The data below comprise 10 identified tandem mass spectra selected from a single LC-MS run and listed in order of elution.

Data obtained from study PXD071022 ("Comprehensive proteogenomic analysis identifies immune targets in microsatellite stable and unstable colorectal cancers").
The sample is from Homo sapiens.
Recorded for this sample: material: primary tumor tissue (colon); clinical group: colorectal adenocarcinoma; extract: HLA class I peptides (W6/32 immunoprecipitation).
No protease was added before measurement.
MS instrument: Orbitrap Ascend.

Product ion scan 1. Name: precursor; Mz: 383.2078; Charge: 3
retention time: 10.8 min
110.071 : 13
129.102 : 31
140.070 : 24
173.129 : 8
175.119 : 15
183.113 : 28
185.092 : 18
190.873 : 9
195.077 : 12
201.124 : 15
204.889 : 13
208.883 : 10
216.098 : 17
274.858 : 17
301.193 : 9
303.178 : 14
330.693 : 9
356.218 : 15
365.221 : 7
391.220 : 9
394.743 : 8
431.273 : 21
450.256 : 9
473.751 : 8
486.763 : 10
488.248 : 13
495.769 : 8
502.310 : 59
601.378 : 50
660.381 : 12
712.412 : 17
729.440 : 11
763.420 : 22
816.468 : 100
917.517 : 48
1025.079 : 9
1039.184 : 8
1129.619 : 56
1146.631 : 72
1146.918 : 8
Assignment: ETTSQVAKQR
ID confidence: very strong
Lower-ranked matches: none in contention
Modifications: none
Elemental formula: C46H82N16O18
Precursor mass error: +2.0 ppm
Bonds covered: 8 of 9
Protein match: Regulatory factor X-associated protein (RFXAP, O00287)
Protein's organism: Homo sapiens
Peak identities:
110.071 : 13 (n/a)
129.102 : 31 (n/a)
140.070 : 24 (n/a)
173.129 : 8 (n/a)
175.119 : 15 (y1)
183.113 : 28 (n/a)
185.092 : 18 (n/a)
190.873 : 9 (n/a)
195.077 : 12 (n/a)
201.124 : 15 (n/a)
204.889 : 13 (n/a)
208.883 : 10 (n/a)
216.098 : 17 (SQ internal)
274.858 : 17 (n/a)
301.193 : 9 (y5^2)
303.178 : 14 (y2)
330.693 : 9 (n/a)
356.218 : 15 (n/a)
365.221 : 7 (y6^2)
391.220 : 9 (n/a)
394.743 : 8 (n/a)
431.273 : 21 (y3)
450.256 : 9 (y8-18^2)
473.751 : 8 (n/a)
486.763 : 10 (n/a)
488.248 : 13 (n/a)
495.769 : 8 (n/a)
502.310 : 59 (y4)
601.378 : 50 (y5)
660.381 : 12 (n/a)
712.412 : 17 (y6-17)
729.440 : 11 (y6)
763.420 : 22 (n/a)
816.468 : 100 (y7)
917.517 : 48 (y8)
1025.079 : 9 (n/a)
1039.184 : 8 (n/a)
1129.619 : 56 (n/a)
1146.631 : 72 (n/a)
1146.918 : 8 (n/a)

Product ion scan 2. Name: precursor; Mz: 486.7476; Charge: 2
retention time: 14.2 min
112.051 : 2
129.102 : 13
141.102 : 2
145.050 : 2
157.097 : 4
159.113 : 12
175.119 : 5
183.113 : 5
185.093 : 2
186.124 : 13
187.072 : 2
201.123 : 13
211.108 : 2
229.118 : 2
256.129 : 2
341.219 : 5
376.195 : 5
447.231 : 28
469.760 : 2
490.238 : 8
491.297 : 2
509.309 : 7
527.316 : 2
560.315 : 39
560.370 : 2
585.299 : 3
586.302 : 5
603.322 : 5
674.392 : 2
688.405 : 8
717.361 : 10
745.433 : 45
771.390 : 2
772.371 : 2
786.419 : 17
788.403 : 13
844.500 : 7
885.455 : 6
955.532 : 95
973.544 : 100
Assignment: SPANINNSR
ID confidence: strong
Lower-ranked matches: none in contention
Modifications: none
Elemental formula: C38H65N15O15
Precursor mass error: +2.3 ppm
Bonds covered: 7 of 8
Protein match: Mineralocorticoid receptor (NR3C2, P08235)
Protein's organism: Homo sapiens
Peak identities:
112.051 : 2 (n/a)
129.102 : 13 (n/a)
141.102 : 2 (n/a)
145.050 : 2 (n/a)
157.097 : 4 (a2)
159.113 : 12 (n/a)
175.119 : 5 (y1)
183.113 : 5 (n/a)
185.093 : 2 (b2)
186.124 : 13 (n/a)
187.072 : 2 (n/a)
201.123 : 13 (n/a)
211.108 : 2 (n/a)
229.118 : 2 (n/a)
256.129 : 2 (b3)
341.219 : 5 (n/a)
376.195 : 5 (y3)
447.231 : 28 (n/a)
469.760 : 2 (n/a)
490.238 : 8 (y4)
491.297 : 2 (n/a)
509.309 : 7 (n/a)
527.316 : 2 (n/a)
560.315 : 39 (n/a)
560.370 : 2 (n/a)
585.299 : 3 (n/a)
586.302 : 5 (n/a)
603.322 : 5 (y5)
674.392 : 2 (n/a)
688.405 : 8 (n/a)
717.361 : 10 (y6)
745.433 : 45 (n/a)
771.390 : 2 (n/a)
772.371 : 2 (n/a)
786.419 : 17 (n/a)
788.403 : 13 (y7)
844.500 : 7 (n/a)
885.455 : 6 (y8)
955.532 : 95 (n/a)
973.544 : 100 (n/a)

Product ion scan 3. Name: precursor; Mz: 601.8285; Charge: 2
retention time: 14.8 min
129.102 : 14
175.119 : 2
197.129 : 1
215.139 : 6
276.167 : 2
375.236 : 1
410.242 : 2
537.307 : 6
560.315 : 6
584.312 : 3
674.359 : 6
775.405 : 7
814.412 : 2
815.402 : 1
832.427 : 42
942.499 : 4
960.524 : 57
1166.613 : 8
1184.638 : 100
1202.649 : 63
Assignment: EIKGTNGQVTR
ID confidence: very strong
Lower-ranked matches: none in contention
Modifications: none
Elemental formula: C49H87N17O18
Precursor mass error: +0.8 ppm
Bonds covered: 9 of 10
Protein match: Polyadenylate-binding protein-interacting protein 1 (PAIP1, Q9H074)
Protein's organism: Homo sapiens
Peak identities:
129.102 : 14 (n/a)
175.119 : 2 (y1)
197.129 : 1 (n/a)
215.139 : 6 (a2)
276.167 : 2 (y2)
375.236 : 1 (y3)
410.242 : 2 (b4-18)
537.307 : 6 (y10^2)
560.315 : 6 (y5)
584.312 : 3 (n/a)
674.359 : 6 (y6)
775.405 : 7 (y7)
814.412 : 2 (y8-18)
815.402 : 1 (y8-17)
832.427 : 42 (y8)
942.499 : 4 (n/a)
960.524 : 57 (y9)
1166.613 : 8 (n/a)
1184.638 : 100 (n/a)
1202.649 : 63 (parent)

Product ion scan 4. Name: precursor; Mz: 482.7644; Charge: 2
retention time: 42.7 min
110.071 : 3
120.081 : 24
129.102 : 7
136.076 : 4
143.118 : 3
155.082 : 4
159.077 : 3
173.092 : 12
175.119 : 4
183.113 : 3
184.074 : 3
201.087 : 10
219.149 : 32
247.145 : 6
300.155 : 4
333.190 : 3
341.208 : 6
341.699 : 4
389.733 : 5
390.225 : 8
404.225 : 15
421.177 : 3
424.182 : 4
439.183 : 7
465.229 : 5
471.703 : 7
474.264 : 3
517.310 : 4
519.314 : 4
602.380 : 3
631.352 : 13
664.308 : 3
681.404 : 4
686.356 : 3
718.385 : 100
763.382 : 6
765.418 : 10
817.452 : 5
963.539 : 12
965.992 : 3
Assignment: FVSNLATGR
ID confidence: very strong
Lower-ranked matches: none in contention
Modifications: none
Elemental formula: C42H69N13O13
Precursor mass error: +0.5 ppm
Bonds covered: 7 of 8
Protein match: Cell adhesion molecule CEACAM5 (CEACAM5, P06731)
Protein's organism: Homo sapiens
Peak identities:
110.071 : 3 (n/a)
120.081 : 24 (imm(F))
129.102 : 7 (n/a)
136.076 : 4 (n/a)
143.118 : 3 (n/a)
155.082 : 4 (AT-18 internal)
159.077 : 3 (TG internal)
173.092 : 12 (AT internal)
175.119 : 4 (y1)
183.113 : 3 (n/a)
184.074 : 3 (n/a)
201.087 : 10 (n/a)
219.149 : 32 (a2)
247.145 : 6 (b2)
300.155 : 4 (n/a)
333.190 : 3 (y3)
341.208 : 6 (n/a)
341.699 : 4 (n/a)
389.733 : 5 (n/a)
390.225 : 8 (n/a)
404.225 : 15 (y4)
421.177 : 3 (n/a)
424.182 : 4 (n/a)
439.183 : 7 (n/a)
465.229 : 5 (n/a)
471.703 : 7 (n/a)
474.264 : 3 (n/a)
517.310 : 4 (y5)
519.314 : 4 (n/a)
602.380 : 3 (n/a)
631.352 : 13 (y6)
664.308 : 3 (n/a)
681.404 : 4 (n/a)
686.356 : 3 (n/a)
718.385 : 100 (y7)
763.382 : 6 (n/a)
765.418 : 10 (n/a)
817.452 : 5 (y8)
963.539 : 12 (n/a)
965.992 : 3 (n/a)

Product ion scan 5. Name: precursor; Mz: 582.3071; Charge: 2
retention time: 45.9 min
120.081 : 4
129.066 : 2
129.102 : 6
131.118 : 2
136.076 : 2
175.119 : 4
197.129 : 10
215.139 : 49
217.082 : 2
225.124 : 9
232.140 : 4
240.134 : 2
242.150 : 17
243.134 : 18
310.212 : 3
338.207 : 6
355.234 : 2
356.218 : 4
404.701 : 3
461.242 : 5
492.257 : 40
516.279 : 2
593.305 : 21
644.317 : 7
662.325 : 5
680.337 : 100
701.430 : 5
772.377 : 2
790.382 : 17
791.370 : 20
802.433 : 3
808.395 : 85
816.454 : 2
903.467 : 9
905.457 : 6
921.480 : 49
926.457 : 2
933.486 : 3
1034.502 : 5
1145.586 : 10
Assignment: EIIQSTPYGR
ID confidence: very strong
Lower-ranked matches: none in contention
Modifications: none
Elemental formula: C51H82N14O17
Precursor mass error: +1.2 ppm
Bonds covered: 7 of 9
Protein match: C-myc promoter-binding protein (DENND4A, Q7Z401)
Protein's organism: Homo sapiens
Peak identities:
120.081 : 4 (n/a)
129.066 : 2 (n/a)
129.102 : 6 (n/a)
131.118 : 2 (n/a)
136.076 : 2 (imm(Y))
175.119 : 4 (y1)
197.129 : 10 (n/a)
215.139 : 49 (a2)
217.082 : 2 (n/a)
225.124 : 9 (b2-18)
232.140 : 4 (y2)
240.134 : 2 (n/a)
242.150 : 17 (IQ internal)
243.134 : 18 (b2)
310.212 : 3 (n/a)
338.207 : 6 (b3-18)
355.234 : 2 (IIQ internal)
356.218 : 4 (b3)
404.701 : 3 (y7^2)
461.242 : 5 (y8^2)
492.257 : 40 (y4)
516.279 : 2 (n/a)
593.305 : 21 (y5)
644.317 : 7 (n/a)
662.325 : 5 (y6-18)
680.337 : 100 (y6)
701.430 : 5 (n/a)
772.377 : 2 (n/a)
790.382 : 17 (y7-18)
791.370 : 20 (y7-17)
802.433 : 3 (n/a)
808.395 : 85 (y7)
816.454 : 2 (n/a)
903.467 : 9 (y8-18)
905.457 : 6 (n/a)
921.480 : 49 (y8)
926.457 : 2 (n/a)
933.486 : 3 (n/a)
1034.502 : 5 (n/a)
1145.586 : 10 (n/a)

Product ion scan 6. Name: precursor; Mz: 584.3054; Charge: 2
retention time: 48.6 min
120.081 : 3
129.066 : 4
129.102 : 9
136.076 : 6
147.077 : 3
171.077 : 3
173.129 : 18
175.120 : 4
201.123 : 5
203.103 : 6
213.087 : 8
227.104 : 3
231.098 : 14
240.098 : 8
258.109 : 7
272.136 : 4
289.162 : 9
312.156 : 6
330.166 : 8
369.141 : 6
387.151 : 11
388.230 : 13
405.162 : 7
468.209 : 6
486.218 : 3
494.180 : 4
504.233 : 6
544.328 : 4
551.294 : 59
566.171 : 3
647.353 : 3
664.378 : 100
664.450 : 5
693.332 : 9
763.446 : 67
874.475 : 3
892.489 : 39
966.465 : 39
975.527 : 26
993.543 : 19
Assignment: SSTEVLYVNR
ID confidence: very strong
Lower-ranked matches: none in contention
Modifications: none
Elemental formula: C50H82N14O18
Precursor mass error: +2.6 ppm
Bonds covered: 8 of 9
Protein match: Vacuolar protein sorting-associated protein 18 homolog (VPS18, Q9P253)
Protein's organism: Homo sapiens
Peak identities:
120.081 : 3 (n/a)
129.066 : 4 (n/a)
129.102 : 9 (n/a)
136.076 : 6 (imm(Y))
147.077 : 3 (a2)
171.077 : 3 (n/a)
173.129 : 18 (n/a)
175.120 : 4 (y1)
201.123 : 5 (n/a)
203.103 : 6 (TE-28 internal)
213.087 : 8 (TE-18 internal)
227.104 : 3 (n/a)
231.098 : 14 (TE internal)
240.098 : 8 (n/a)
258.109 : 7 (b3-18)
272.136 : 4 (y2-17)
289.162 : 9 (y2)
312.156 : 6 (TEV-18 internal)
330.166 : 8 (TEV internal)
369.141 : 6 (n/a)
387.151 : 11 (b4-18)
388.230 : 13 (y3)
405.162 : 7 (b4)
468.209 : 6 (n/a)
486.218 : 3 (b5-18)
494.180 : 4 (n/a)
504.233 : 6 (b5)
544.328 : 4 (n/a)
551.294 : 59 (y4)
566.171 : 3 (n/a)
647.353 : 3 (y5-17)
664.378 : 100 (y5)
664.450 : 5 (n/a)
693.332 : 9 (n/a)
763.446 : 67 (y6)
874.475 : 3 (y7-18)
892.489 : 39 (y7)
966.465 : 39 (n/a)
975.527 : 26 (y8-18)
993.543 : 19 (y8)

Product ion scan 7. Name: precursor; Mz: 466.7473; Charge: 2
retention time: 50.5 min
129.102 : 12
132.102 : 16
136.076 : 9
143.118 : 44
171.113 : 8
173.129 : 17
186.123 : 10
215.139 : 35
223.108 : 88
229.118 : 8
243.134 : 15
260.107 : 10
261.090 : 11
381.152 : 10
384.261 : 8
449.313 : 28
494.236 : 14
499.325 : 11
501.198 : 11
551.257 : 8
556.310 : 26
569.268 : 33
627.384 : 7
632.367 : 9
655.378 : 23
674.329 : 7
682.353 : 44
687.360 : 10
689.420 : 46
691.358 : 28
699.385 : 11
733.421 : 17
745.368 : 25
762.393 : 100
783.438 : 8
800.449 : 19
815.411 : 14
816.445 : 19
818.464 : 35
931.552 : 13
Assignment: VAASNIVQM
ID confidence: strong
Lower-ranked matches: none in contention
Modifications: none
Elemental formula: C39H69N11O13S
Precursor mass error: +0.4 ppm
Bonds covered: 4 of 8
Protein match: Proteasome subunit beta type-2 (PSMB2, P49721)
Protein's organism: Homo sapiens
Peak identities:
129.102 : 12 (n/a)
132.102 : 16 (n/a)
136.076 : 9 (n/a)
143.118 : 44 (a2)
171.113 : 8 (b2)
173.129 : 17 (n/a)
186.123 : 10 (n/a)
215.139 : 35 (n/a)
223.108 : 88 (n/a)
229.118 : 8 (n/a)
243.134 : 15 (n/a)
260.107 : 10 (y2-18)
261.090 : 11 (y2-17)
381.152 : 10 (n/a)
384.261 : 8 (n/a)
449.313 : 28 (n/a)
494.236 : 14 (n/a)
499.325 : 11 (n/a)
501.198 : 11 (n/a)
551.257 : 8 (n/a)
556.310 : 26 (b6)
569.268 : 33 (n/a)
627.384 : 7 (a7)
632.367 : 9 (n/a)
655.378 : 23 (b7)
674.329 : 7 (y6-17)
682.353 : 44 (n/a)
687.360 : 10 (n/a)
689.420 : 46 (n/a)
691.358 : 28 (n/a)
699.385 : 11 (n/a)
733.421 : 17 (n/a)
745.368 : 25 (y7-17)
762.393 : 100 (y7)
783.438 : 8 (b8)
800.449 : 19 (n/a)
815.411 : 14 (y8-18)
816.445 : 19 (n/a)
818.464 : 35 (n/a)
931.552 : 13 (n/a)

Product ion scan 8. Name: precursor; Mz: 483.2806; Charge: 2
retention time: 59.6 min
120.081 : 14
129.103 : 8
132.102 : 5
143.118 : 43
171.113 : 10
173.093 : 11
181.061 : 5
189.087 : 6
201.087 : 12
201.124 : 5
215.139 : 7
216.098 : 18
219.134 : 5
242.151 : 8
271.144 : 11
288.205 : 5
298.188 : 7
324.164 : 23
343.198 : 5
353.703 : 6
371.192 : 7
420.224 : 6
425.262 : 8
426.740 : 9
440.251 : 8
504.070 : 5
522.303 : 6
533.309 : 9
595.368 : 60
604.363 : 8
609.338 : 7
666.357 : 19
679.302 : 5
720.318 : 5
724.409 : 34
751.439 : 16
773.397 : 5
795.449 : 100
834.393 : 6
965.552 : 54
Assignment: GLAELGHRL
ID confidence: very strong
Lower-ranked matches: none in contention
Modifications: none
Elemental formula: C42H72N14O12
Precursor mass error: +1.3 ppm
Bonds covered: 6 of 8
Protein match: Pre-B-cell leukemia transcription factor-interacting protein 1 (PBXIP1, Q96AQ6)
Protein's organism: Homo sapiens
Peak identities:
120.081 : 14 (n/a)
129.103 : 8 (n/a)
132.102 : 5 (y1)
143.118 : 43 (a2)
171.113 : 10 (b2)
173.093 : 11 (AE-28 internal)
181.061 : 5 (n/a)
189.087 : 6 (n/a)
201.087 : 12 (AE internal)
201.124 : 5 (n/a)
215.139 : 7 (n/a)
216.098 : 18 (n/a)
219.134 : 5 (n/a)
242.151 : 8 (b3)
271.144 : 11 (n/a)
288.205 : 5 (y2)
298.188 : 7 (y5^2)
324.164 : 23 (n/a)
343.198 : 5 (a4)
353.703 : 6 (y6-18^2)
371.192 : 7 (b4)
420.224 : 6 (n/a)
425.262 : 8 (y3)
426.740 : 9 (n/a)
440.251 : 8 (n/a)
504.070 : 5 (n/a)
522.303 : 6 (n/a)
533.309 : 9 (n/a)
595.368 : 60 (y5)
604.363 : 8 (n/a)
609.338 : 7 (n/a)
666.357 : 19 (n/a)
679.302 : 5 (n/a)
720.318 : 5 (n/a)
724.409 : 34 (y6)
751.439 : 16 (n/a)
773.397 : 5 (n/a)
795.449 : 100 (y7)
834.393 : 6 (n/a)
965.552 : 54 (parent)

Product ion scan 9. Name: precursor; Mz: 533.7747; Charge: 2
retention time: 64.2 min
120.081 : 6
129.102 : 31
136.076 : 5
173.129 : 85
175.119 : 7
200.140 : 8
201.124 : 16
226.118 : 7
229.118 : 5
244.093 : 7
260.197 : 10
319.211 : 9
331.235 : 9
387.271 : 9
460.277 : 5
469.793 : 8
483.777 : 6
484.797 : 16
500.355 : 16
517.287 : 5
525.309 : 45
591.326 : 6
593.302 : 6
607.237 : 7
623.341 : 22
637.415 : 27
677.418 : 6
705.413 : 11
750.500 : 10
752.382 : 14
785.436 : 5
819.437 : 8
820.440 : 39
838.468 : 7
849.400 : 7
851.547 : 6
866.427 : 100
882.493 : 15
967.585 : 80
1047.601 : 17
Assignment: SLNEYEAKL
ID confidence: very strong
Lower-ranked matches: none in contention
Modifications: none
Elemental formula: C47H75N11O17
Precursor mass error: +0.6 ppm
Bonds covered: 6 of 8
Protein match: Laminin subunit alpha-3 (LAMA3, Q16787)
Protein's organism: Homo sapiens
Peak identities:
120.081 : 6 (n/a)
129.102 : 31 (n/a)
136.076 : 5 (imm(Y))
173.129 : 85 (a2)
175.119 : 7 (n/a)
200.140 : 8 (n/a)
201.124 : 16 (b2)
226.118 : 7 (n/a)
229.118 : 5 (n/a)
244.093 : 7 (n/a)
260.197 : 10 (y2)
319.211 : 9 (n/a)
331.235 : 9 (y3)
387.271 : 9 (n/a)
460.277 : 5 (y4)
469.793 : 8 (n/a)
483.777 : 6 (n/a)
484.797 : 16 (n/a)
500.355 : 16 (n/a)
517.287 : 5 (n/a)
525.309 : 45 (n/a)
591.326 : 6 (n/a)
593.302 : 6 (n/a)
607.237 : 7 (n/a)
623.341 : 22 (y5)
637.415 : 27 (n/a)
677.418 : 6 (n/a)
705.413 : 11 (n/a)
750.500 : 10 (n/a)
752.382 : 14 (y6)
785.436 : 5 (n/a)
819.437 : 8 (n/a)
820.440 : 39 (n/a)
838.468 : 7 (n/a)
849.400 : 7 (y7-17)
851.547 : 6 (n/a)
866.427 : 100 (y7)
882.493 : 15 (n/a)
967.585 : 80 (n/a)
1047.601 : 17 (n/a)

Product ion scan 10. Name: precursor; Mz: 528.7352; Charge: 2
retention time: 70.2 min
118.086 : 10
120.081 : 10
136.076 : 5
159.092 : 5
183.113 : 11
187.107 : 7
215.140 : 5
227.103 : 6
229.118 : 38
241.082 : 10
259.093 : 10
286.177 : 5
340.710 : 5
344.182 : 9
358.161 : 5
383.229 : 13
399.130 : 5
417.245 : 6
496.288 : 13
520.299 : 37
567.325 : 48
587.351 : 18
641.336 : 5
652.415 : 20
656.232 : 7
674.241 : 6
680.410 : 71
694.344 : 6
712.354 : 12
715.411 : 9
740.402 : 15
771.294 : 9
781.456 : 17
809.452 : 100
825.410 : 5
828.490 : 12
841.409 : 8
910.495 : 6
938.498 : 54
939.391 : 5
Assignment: EEWNDPPAV
ID confidence: strong
Lower-ranked matches: none in contention
Modifications: none
Elemental formula: C47H65N11O17
Precursor mass error: -0.1 ppm
Bonds covered: 4 of 8
Protein match: Exostosin-2 (EXT2, Q93063)
Protein's organism: Homo sapiens
Peak identities:
118.086 : 10 (y1)
120.081 : 10 (n/a)
136.076 : 5 (n/a)
159.092 : 5 (imm(W))
183.113 : 11 (n/a)
187.107 : 7 (n/a)
215.140 : 5 (n/a)
227.103 : 6 (n/a)
229.118 : 38 (n/a)
241.082 : 10 (b2-18)
259.093 : 10 (b2)
286.177 : 5 (y3)
340.710 : 5 (n/a)
344.182 : 9 (n/a)
358.161 : 5 (n/a)
383.229 : 13 (y4)
399.130 : 5 (n/a)
417.245 : 6 (n/a)
496.288 : 13 (n/a)
520.299 : 37 (n/a)
567.325 : 48 (n/a)
587.351 : 18 (n/a)
641.336 : 5 (n/a)
652.415 : 20 (n/a)
656.232 : 7 (b5-18)
674.241 : 6 (b5)
680.410 : 71 (n/a)
694.344 : 6 (n/a)
712.354 : 12 (n/a)
715.411 : 9 (n/a)
740.402 : 15 (n/a)
771.294 : 9 (b6)
781.456 : 17 (n/a)
809.452 : 100 (n/a)
825.410 : 5 (n/a)
828.490 : 12 (n/a)
841.409 : 8 (n/a)
910.495 : 6 (n/a)
938.498 : 54 (n/a)
939.391 : 5 (b8)
Probably mixed in: QTIQGILER, charge 2, m/z 529.30; its peaks: y3 417.245, y5 587.351, y6 715.411, y7 828.490